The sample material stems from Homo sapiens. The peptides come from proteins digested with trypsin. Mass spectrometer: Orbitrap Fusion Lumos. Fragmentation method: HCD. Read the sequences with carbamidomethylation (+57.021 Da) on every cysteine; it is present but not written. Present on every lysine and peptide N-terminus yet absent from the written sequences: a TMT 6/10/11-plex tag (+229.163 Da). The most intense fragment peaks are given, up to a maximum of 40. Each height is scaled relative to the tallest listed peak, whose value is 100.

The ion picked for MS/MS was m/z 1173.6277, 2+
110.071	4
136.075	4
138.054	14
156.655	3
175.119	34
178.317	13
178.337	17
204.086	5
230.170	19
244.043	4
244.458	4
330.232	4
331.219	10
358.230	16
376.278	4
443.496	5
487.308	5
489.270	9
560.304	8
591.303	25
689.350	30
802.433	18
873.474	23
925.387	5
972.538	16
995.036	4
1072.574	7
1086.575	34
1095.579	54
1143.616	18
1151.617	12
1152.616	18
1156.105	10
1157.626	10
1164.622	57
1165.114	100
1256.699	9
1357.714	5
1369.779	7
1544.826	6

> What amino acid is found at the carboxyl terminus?
Residue: arginine (R).

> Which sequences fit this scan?
1. QMAEIAVNAVLTVADMERR: firm, 99%

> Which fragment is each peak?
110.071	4 n/a
136.075	4 n/a
138.054	14 n/a
156.655	3 n/a
175.119	34 y1
178.317	13 n/a
178.337	17 n/a
204.086	5 n/a
230.170	19 intact tag
244.043	4 n/a
244.458	4 n/a
330.232	4 a1
331.219	10 y2
358.230	16 b1
376.278	4 n/a
443.496	5 n/a
487.308	5 n/a
489.270	9 b2
560.304	8 b3
591.303	25 y4
689.350	30 b4
802.433	18 b5
873.474	23 b6
925.387	5 n/a
972.538	16 b7
995.036	4 y18^2
1072.574	7 y9-H2O
1086.575	34 b8
1095.579	54 n/a
1143.616	18 n/a
1151.617	12 n/a
1152.616	18 n/a
1156.105	10 n/a
1157.626	10 b9
1164.622	57 p-H2O^2
1165.114	100 p-NH3^2
1256.699	9 b10
1357.714	5 y12-NH3
1369.779	7 b11
1544.826	6 y14

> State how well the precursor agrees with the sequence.
Since the calculated m/z is 1173.6272, the error works out to +0.4 ppm.